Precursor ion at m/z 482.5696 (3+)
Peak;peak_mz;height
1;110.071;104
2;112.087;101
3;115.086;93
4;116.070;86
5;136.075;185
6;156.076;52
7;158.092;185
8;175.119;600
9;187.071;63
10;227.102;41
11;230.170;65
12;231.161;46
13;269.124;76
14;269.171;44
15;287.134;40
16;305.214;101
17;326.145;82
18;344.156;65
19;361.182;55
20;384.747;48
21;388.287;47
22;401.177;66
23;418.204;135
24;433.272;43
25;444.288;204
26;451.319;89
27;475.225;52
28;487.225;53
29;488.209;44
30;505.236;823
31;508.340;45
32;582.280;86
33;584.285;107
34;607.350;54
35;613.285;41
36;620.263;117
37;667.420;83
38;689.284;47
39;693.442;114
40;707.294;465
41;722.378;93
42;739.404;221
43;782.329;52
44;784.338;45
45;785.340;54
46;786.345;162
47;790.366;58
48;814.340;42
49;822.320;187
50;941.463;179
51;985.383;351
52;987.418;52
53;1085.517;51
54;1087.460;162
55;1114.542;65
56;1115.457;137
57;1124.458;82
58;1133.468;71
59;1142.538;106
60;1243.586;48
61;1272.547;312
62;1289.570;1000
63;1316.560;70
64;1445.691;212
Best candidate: (tmtpro)-RYDSN(deam)SGGER, 0.99
Mods: a TMTpro tag on the N-terminus and deamidation on N5 | Molecular formula: C52[13C]7H93N17[15N]2O23 | Calculated mass: 1444.6867 Da | Error: +0.2 ppm | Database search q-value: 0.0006 | Protein: 26S proteasome regulatory subunit 4 (Psmc1, P62192) | Location: 294-303 | Order not fixed by the main ion series: none
Labelled peaks: 175.119: y1, 361.182: y3, 418.204: y4, 505.236: y5, 620.263: y6, 707.294: y7, 822.320: y8, 985.383: y9, 231.161: b1^2, 739.404: b3, 941.463: b5, 1085.517: b7, 1142.538: b8, 158.092: y1-NH3, 287.134: y2-NH3, 344.156: y3-NH3, 401.177: y4-NH3, 487.225: y5-H2O, 488.209: y5-NH3, 689.284: y7-H2O, 607.350: b2-NH3, 722.378: b3-NH3, 1114.542: a8, 1445.691: prec, 187.071: int. GE, 112.087: R-NH3 immonium, 136.075: Y immonium, 305.214: whole tag

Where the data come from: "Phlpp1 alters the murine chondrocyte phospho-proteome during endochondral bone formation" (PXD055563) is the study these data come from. This one is from Mus musculus. Sample details: material: chondrocytes; extract: total protein (unenriched); fraction: 11. The digesting enzyme was trypsin. Data were collected on Orbitrap Fusion Lumos.